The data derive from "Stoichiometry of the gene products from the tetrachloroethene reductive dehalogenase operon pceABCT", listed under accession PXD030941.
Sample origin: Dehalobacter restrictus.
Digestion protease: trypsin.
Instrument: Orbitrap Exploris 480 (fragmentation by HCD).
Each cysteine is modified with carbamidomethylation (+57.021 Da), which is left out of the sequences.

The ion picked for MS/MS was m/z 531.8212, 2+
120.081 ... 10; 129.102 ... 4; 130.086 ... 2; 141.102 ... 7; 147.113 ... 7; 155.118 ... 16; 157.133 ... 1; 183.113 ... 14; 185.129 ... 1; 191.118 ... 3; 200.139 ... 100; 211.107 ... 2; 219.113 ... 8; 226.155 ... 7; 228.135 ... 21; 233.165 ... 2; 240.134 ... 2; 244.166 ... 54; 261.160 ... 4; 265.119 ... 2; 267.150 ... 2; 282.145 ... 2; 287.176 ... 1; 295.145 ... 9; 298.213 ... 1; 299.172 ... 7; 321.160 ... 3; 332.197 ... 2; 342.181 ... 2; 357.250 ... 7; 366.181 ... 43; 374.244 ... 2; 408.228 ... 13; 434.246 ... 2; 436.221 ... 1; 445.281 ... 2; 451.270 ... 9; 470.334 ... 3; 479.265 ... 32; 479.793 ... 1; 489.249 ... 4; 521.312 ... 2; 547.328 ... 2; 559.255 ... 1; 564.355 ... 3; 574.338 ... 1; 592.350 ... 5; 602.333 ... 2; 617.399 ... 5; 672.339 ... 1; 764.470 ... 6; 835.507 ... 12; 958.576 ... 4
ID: NIAFFLIPK (prob. 0.99)
Modifications: none
Calculated monoisotopic mass: 1061.6274 Da
Error: +0.5 ppm
Bond coverage: 7 of 8
Protein: CBS domain-containing protein (GQ588_09460, A0A857DHS5)
Location: 3-11
Organism: Dehalobacter restrictus
Observed mass: 1061.628 Da
Marked peaks:
* 200.14 = a2
* 244.17 = y2
* 366.18 = int AFF
* 479.27 = int IAFF
* 228.14 = b2
* 408.23 = int FFL
* 835.51 = y7
* 120.08 = immonium F
* 295.15 = int FF
* 219.11 = int AF
* 226.16 = y2-H2O
* 357.25 = y3
* 147.11 = y1
* 299.17 = b3
* 764.47 = y6
* 617.40 = y5
* 129.10 = y1-H2O
* 261.16 = int FL
* 470.33 = y4
* 191.12 = int AF-CO
* 332.20 = int IAF
* 211.11 = b2-NH3
* 233.17 = int FL-CO
* 282.15 = b3-NH3
* 267.15 = int FF-CO
* 374.24 = int FLI
* 521.31 = int FFLI
* 130.09 = y1-NH3
* 157.13 = int IA-CO
* 185.13 = int IA